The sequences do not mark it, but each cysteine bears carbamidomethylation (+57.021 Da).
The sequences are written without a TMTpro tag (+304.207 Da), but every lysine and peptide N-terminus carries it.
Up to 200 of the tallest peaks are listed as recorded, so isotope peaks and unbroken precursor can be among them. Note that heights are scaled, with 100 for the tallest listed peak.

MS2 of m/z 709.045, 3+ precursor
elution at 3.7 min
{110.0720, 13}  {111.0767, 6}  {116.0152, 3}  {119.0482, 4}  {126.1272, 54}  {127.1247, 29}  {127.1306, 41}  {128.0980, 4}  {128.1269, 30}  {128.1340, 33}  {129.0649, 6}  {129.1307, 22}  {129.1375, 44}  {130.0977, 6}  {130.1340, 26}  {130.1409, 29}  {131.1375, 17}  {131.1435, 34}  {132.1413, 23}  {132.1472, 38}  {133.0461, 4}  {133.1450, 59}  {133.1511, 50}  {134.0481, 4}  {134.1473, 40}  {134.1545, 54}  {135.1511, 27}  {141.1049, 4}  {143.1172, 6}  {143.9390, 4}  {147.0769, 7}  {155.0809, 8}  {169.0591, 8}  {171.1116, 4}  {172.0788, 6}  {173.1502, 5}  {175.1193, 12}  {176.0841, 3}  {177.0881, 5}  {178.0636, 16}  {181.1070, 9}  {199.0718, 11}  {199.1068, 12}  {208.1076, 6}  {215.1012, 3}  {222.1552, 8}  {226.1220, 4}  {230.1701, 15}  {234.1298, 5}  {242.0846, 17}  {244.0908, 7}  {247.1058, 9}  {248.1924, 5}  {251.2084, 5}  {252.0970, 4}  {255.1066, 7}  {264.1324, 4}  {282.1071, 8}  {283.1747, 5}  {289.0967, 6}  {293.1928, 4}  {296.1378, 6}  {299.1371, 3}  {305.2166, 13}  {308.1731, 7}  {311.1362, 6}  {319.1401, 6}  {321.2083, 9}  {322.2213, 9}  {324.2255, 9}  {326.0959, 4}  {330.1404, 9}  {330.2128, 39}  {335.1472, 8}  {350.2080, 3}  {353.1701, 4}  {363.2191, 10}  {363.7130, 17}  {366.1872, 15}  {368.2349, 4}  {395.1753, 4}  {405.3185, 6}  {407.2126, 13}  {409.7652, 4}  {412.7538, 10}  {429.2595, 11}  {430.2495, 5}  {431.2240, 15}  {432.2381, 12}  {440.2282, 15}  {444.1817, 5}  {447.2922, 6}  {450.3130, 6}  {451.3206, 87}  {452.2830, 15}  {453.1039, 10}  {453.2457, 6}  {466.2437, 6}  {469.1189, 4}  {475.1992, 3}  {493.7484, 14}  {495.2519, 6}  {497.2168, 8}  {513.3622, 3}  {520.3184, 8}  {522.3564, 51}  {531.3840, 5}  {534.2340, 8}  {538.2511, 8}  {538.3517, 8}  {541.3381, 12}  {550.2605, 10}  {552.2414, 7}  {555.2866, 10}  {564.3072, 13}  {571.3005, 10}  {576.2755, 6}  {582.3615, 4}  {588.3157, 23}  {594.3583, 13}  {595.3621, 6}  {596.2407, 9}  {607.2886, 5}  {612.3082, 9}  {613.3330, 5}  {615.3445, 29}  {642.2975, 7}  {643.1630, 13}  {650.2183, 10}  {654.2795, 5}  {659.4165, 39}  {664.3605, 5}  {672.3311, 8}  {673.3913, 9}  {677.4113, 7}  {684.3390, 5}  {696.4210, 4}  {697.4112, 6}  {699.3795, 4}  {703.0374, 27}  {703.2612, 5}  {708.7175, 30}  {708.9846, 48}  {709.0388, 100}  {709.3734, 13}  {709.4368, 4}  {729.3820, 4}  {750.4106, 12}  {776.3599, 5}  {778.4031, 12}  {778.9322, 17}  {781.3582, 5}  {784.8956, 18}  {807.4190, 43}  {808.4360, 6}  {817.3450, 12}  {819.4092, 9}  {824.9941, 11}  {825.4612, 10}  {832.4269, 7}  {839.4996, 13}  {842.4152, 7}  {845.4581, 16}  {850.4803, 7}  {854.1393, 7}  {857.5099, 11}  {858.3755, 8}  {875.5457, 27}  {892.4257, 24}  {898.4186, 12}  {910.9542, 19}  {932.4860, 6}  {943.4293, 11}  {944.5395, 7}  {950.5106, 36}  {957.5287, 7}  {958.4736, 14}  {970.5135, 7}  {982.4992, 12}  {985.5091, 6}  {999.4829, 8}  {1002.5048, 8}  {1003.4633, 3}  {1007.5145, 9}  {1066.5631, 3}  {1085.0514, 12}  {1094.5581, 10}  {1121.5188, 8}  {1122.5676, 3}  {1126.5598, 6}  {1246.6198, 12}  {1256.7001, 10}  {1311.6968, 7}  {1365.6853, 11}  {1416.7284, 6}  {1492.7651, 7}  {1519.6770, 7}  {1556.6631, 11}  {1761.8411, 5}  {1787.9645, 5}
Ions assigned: y1 (451.3206), tag reporter (133.1450), tag reporter (134.1545), tag reporter (126.1272), y2 (522.3564), tag reporter (133.1511), tag reporter (129.1375), tag reporter (127.1306), tag reporter (134.1473), y3^2+ (330.2128), y3 (659.4165), tag reporter (132.1472), b5 (950.5106), tag reporter (131.1435), tag reporter (128.1340), tag reporter (128.1269), tag reporter (127.1247), b2 (615.3445), tag reporter (130.1409), tag reporter (135.1511), precursor-H2O^3+ (703.0374), tag reporter (130.1340), tag reporter (132.1413), y9^2+ (588.3157), tag reporter (129.1307), tag reporter (131.1375), b1 (452.2830), intact tag (305.2166), immonium H (110.0720), y5-H2O (839.4996), a3 (750.4106), b3 (778.4031), y5^2+ (429.2595), b10 (1365.6853), y5 (857.5099), b7 (1094.5581), b6 (1007.5145), y6 (944.5395), y12-H2O (1492.7651), b5-H2O (932.4860)
Best candidate: FYYTAGSSSPTHAK
Reliability: confident
Calculated monoisotopic mass: 2124.1137 Da
Explained intensity: 44%
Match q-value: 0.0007
From protein: Claudin-11 (CLDN11, O75508)
Location: 190-203
Protein's organism: Homo sapiens
Observed mass: 2124.113 Da
Stretches of unproven order: T4-A5

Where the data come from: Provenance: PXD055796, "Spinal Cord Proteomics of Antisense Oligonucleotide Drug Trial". Organism: Homo sapiens. Recorded for this sample: run type: fraction series; material: spinal cord tissue; extract: high-pH reversed-phase peptide fraction; fraction: 23. Peptides were generated by digestion with trypsin. How were the spectra acquired? On Orbitrap Astral, using HCD.